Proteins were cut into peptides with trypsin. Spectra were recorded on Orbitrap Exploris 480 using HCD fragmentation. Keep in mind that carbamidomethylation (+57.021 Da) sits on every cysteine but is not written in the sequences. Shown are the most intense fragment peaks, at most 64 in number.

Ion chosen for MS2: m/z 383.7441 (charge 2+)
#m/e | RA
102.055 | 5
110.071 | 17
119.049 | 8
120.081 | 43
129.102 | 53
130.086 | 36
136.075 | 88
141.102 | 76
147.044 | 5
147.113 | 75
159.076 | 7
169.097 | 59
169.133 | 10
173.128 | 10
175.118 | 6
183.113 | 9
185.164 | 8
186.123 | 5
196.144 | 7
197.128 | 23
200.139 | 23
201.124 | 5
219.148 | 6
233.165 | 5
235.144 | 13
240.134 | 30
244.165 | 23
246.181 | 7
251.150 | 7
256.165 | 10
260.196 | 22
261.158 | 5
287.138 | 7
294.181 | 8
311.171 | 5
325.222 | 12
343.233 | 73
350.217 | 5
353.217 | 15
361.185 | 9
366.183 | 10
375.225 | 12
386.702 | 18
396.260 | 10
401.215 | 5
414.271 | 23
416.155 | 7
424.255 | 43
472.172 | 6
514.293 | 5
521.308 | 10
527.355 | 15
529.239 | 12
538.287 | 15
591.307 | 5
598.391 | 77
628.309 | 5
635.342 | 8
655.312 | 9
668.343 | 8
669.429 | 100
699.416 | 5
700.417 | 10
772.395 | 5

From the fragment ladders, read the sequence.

Precursor m/z 383.7441 at 2+ works out to 765.474 Da neutral mass.

The y series is read from the C-terminus and starts from water plus a proton (19.018):
y1 147.113: +128.095 = K
y2 246.181: +99.068 = V
y3 343.233: +97.052 = P
y4 414.271: +71.038 = A
y5 527.355: +113.084 = L/I
y6 598.391: +71.036 = A
y7 669.429: +71.038 = A
MH+ minus the last y ion: 97.05 = P

In the b series, reading runs from the N-terminus and begins at a proton (1.007):
b2 169.097: +168.090 = a gap consistent with A + P
b3 240.134: +71.037 = A
b4 353.217: +113.083 = L/I
b5 424.255: +71.038 = A
b6 521.308: +97.053 = P
Between the last b ion and the whole peptide (MH+ - H2O): 227.16 = a gap consistent with K + V

The peptide comes out as PAALAPVK, calculated mass 765.475 Da. The ladders do not distinguish L from I.

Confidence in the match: confident
Matched peaks: {"y7": 669.429, "y6": 598.391, "a2": 141.102, "y1": 147.113, "y3": 343.233, "b2": 169.097, "y1-H2O": 129.102, "b5": 424.255, "y1-NH3": 130.086, "b3": 240.134, "y4": 414.271, "internal PV": 197.128, "b4": 353.217, "y5": 527.355, "y3-H2O": 325.222, "b6": 521.308, "y4-H2O": 396.260, "internal PV-CO": 169.133, "internal AAL": 256.165, "y2": 246.181}